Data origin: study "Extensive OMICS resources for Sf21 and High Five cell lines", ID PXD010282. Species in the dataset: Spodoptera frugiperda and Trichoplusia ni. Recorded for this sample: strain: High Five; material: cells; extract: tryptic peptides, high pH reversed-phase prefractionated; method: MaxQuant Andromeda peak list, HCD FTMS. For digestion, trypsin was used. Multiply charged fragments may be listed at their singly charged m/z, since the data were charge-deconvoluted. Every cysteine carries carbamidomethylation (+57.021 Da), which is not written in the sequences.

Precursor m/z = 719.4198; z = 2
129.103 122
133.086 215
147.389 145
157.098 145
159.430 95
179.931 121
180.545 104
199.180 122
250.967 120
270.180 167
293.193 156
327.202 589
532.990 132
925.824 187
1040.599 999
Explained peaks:
1040.60 → y9
327.20 → b3
270.18 → b2
157.10 → b1
129.10 → a1
Possible identities:
1) [+43.0058]-IIGAPVIELNDLK, low
Measured neutral mass: 1436.825 Da